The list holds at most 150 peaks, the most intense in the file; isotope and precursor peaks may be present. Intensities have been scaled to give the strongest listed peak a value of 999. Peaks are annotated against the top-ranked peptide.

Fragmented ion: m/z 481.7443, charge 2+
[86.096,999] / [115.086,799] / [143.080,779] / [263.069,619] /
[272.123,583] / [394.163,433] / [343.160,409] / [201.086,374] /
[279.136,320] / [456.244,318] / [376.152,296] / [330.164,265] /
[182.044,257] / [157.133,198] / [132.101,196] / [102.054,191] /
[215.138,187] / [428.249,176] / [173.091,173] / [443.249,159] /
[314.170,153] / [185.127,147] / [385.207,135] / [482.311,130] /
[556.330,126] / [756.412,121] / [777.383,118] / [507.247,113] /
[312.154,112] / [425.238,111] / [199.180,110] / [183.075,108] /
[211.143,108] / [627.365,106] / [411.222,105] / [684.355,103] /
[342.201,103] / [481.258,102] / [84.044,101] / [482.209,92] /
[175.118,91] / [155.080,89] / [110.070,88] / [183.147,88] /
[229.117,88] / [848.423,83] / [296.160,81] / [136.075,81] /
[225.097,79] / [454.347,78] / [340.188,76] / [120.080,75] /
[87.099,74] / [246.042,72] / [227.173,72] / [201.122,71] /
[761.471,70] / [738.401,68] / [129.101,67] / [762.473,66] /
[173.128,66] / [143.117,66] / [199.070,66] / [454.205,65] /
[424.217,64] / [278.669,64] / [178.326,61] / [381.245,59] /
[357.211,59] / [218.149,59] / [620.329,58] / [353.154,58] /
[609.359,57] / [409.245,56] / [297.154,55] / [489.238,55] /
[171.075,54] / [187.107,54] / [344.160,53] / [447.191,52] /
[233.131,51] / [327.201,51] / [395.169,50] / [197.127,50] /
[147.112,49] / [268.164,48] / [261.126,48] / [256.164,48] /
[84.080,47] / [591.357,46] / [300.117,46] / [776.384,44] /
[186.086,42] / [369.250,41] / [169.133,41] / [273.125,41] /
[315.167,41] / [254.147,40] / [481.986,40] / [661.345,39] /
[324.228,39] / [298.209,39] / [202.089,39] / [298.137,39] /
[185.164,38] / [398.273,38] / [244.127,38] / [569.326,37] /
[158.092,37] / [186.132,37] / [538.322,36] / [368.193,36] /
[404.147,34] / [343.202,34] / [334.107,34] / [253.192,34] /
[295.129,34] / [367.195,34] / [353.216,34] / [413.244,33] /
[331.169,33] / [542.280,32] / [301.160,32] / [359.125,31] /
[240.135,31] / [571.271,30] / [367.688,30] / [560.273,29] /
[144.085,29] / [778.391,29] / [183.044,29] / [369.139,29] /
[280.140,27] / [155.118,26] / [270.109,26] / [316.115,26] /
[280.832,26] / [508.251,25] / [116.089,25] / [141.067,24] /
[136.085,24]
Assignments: 132.101 -> y1 +L, 279.136 -> y2 +M(ox), 394.163 -> y3 +D, 507.247 -> y4 +I, 620.329 -> y5 +L, 143.080 -> b2 +AA, 272.123 -> b3 +E, 343.160 -> b4 +A, 456.244 -> b5 +L, 569.326 -> b6 +I, 684.355 -> b7 +D, 215.138 -> y2-CH4SO, 261.126 -> y2-H2O, 330.164 -> y3-CH4SO, 376.152 -> y3-H2O, 443.249 -> y4-CH4SO, 489.238 -> y4-H2O, 556.330 -> y5-CH4SO, 627.365 -> y6-CH4SO, 756.412 -> y7-CH4SO, 115.086 -> a2, 244.127 -> a3, 315.167 -> a4, 428.249 -> a5, 157.133 -> internal-AL-CO, 173.091 -> internal-AE-CO, 183.075 -> internal-AE-H2O, 185.127 -> internal-AL, 199.180 -> internal-LI-CO, 201.086 -> internal-AE, 201.122 -> internal-ID-CO, 227.173 -> internal-LI, 229.117 -> internal-ID, 263.069 -> internal-DM(ox), 296.160 -> internal-EAL-H2O, 298.209 -> internal-ALI, 314.170 -> internal-EAL, 342.201 -> internal-LID, 385.207 -> internal-AEAL, 84.044 -> immonium E-H2O, 86.096 -> immonium L/I, 102.054 -> immonium E, 87.099 -> immonium L/I 13C, 116.089 -> a2 13C, 144.085 -> b2 13C, 186.132 -> internal-AL 13C, 202.089 -> internal-AE 13C, 273.125 -> b3 13C, 280.140 -> y2 13C, 331.169 -> y3-CH4SO 13C, 343.202 -> internal-LID 13C, 344.160 -> b4 13C, 395.169 -> y3 13C, 508.251 -> y4 13C
Peptide call: AAEALIDM(ox)L [99%]
PTMs: oxidation on M8
Theoretical neutral mass: 961.4790 Da
Explained intensity: 67%
Backbone bonds with an ion: 7 of 8
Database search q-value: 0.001
Precursor neutral mass: 961.474 Da
Termini: one end was not made by the enzyme
Residues the ladder does not order: none

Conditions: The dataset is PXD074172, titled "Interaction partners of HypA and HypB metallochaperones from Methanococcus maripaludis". Sample species: Methanococcus maripaludis. The sample: material: Strep-Tactin affinity-purified protein complexes. The protease used was trypsin. What were the spectra measured on? Orbitrap Fusion Lumos.